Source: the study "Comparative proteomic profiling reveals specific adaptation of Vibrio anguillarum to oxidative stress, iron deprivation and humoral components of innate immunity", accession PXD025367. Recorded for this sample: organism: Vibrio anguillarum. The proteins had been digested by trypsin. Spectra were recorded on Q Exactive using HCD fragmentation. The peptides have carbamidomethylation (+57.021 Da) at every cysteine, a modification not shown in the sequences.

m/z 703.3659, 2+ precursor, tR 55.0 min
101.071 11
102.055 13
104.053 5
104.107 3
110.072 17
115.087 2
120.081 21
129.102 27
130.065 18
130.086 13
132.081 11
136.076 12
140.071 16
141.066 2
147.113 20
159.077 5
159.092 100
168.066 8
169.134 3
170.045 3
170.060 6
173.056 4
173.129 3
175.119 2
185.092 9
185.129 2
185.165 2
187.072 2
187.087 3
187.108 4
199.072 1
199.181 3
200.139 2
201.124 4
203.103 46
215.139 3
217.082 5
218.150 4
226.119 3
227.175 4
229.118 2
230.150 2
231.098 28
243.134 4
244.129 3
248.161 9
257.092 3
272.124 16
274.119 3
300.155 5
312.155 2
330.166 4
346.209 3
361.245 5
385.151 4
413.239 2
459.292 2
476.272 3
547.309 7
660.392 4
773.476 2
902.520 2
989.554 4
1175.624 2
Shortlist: {"TEWSELLADLTK": "very high, 99%"}
Monoisotopic mass: 1404.7137 Da
Precursor error: +2.5 ppm
Residues whose order the peaks leave open: T1-E2
Fragment matches: imm E at 102.055 | y1-18 at 129.102 | y1-17 at 130.086 | y1 at 147.113 | int(AD-28) at 159.077 | imm W at 159.092 | int(LA) at 185.129 | int(AD) at 187.072 | int(SE-18) at 199.072 | int(LL-28) at 199.181 | int(DL-28) at 201.124 | a2 at 203.103 | int(LT) at 215.139 | int(SE) at 217.082 | int(LL) at 227.175 | int(DL) at 229.118 | y2-18 at 230.150 | b2 at 231.098 | int(EL) at 243.134 | y2 at 248.161 | int(WS) at 274.119 | int(LAD) at 300.155 | int(SEL-18) at 312.155 | int(SEL) at 330.166 | y3 at 361.245 | int(LLAD) at 413.239 | y4 at 476.272 | y5 at 547.309 | y6 at 660.392 | y7 at 773.476 | y8 at 902.520 | y9 at 989.554 | y10 at 1175.624